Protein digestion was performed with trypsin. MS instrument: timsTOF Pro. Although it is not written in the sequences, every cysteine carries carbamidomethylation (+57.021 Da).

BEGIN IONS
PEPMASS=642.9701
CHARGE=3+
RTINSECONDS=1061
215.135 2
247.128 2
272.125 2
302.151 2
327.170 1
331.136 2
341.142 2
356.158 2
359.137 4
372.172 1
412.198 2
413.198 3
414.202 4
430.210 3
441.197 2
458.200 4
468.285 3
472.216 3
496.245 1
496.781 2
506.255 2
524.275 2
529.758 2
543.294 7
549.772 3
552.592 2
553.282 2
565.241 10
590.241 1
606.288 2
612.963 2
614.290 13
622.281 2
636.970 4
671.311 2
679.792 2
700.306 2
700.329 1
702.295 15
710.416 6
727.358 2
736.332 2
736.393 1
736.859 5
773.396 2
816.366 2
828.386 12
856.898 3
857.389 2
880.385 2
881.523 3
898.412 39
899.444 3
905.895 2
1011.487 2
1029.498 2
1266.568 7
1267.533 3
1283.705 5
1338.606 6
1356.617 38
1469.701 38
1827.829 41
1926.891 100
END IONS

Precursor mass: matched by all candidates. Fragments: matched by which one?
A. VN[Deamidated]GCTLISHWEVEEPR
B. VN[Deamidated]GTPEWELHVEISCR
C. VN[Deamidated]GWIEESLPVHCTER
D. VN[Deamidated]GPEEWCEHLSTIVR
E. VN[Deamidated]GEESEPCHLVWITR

C = VN[Deamidated]GWIEESLPVHCTER. Count of matched b and y ions: 4 for A, 4 for B, 16 for C, 4 for D and 4 for E.

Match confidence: 95%
Ions assigned: [(565.241, "y4+"), (702.295, "y5+"), (898.412, "y7+"), (1011.487, "y8+"), (506.255, "y8++"), (549.772, "y9++"), (614.290, "y10++"), (1356.617, "y11+"), (1469.701, "y12+"), (828.386, "y13++"), (856.898, "y14++"), (1827.829, "y15+"), (272.125, "b3+"), (458.200, "b4+"), (700.329, "b6+"), (1029.498, "b9+"), (441.197, "y7-NH3++"), (1338.606, "y11-H2O+"), (905.895, "y15-NH3++"), (553.282, "b5-H2O+"), (430.210, "a4+"), (636.970, "precursor-H2O+++"), (1926.891, "precursor+"), (359.137, "internal N[Deamidated]GW"), (472.216, "internal N[Deamidated]GWI")]